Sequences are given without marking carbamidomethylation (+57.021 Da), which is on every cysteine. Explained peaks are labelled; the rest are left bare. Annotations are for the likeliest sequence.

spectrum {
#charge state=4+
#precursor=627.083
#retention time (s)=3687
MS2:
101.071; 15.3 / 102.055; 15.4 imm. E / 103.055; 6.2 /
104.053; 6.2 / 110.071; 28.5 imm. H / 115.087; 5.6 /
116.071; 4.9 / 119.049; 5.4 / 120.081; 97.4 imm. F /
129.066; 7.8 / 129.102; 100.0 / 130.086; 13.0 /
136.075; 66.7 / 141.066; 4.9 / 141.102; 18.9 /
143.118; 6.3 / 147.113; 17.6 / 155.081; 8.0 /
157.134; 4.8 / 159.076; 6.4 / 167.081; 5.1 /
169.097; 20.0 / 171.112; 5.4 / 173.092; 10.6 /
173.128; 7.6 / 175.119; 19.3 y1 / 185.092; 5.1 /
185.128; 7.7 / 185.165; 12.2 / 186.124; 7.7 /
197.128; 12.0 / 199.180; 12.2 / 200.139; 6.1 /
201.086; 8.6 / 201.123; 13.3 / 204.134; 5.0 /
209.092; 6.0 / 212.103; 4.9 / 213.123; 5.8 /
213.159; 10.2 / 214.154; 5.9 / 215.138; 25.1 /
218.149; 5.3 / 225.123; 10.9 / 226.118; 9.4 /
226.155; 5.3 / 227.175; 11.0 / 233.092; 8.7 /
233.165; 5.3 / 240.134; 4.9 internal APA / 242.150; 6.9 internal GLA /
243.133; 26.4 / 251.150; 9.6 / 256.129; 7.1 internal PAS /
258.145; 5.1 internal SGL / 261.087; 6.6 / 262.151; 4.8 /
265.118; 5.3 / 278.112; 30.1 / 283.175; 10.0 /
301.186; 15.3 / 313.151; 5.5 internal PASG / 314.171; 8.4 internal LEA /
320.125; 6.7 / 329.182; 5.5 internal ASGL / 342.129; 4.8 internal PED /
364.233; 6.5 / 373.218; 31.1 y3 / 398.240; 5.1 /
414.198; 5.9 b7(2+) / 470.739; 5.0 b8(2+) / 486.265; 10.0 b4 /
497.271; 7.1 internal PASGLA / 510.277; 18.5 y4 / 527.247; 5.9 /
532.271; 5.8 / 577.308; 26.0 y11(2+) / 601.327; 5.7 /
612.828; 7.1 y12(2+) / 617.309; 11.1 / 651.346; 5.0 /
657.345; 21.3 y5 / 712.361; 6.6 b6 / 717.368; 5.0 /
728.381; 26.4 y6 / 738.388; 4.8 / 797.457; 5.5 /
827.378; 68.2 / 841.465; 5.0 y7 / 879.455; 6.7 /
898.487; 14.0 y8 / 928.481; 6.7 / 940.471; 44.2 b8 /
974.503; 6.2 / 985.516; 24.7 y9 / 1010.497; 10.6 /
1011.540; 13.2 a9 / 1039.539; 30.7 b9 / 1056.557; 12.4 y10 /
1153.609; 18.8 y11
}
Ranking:
- IRDTPEDIVLEAPASGLAFHPTR, probability 99%
PTMs: none
Elemental formula: C111H177N31O35
Bonds covered: 16 of 22
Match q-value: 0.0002

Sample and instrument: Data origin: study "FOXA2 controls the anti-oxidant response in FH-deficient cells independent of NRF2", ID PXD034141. In terms of species, the sample is from Mus musculus. Conditions of this sample: strain: Fh1-/- clone 1 cell line; material: cells; genotype: Fh1 knockout; time: 48 hours culture; extract: RIME immunoprecipitation, on-bead tryptic digest. Protease: trypsin. Precursors were fragmented using HCD; instrument: Q Exactive HF.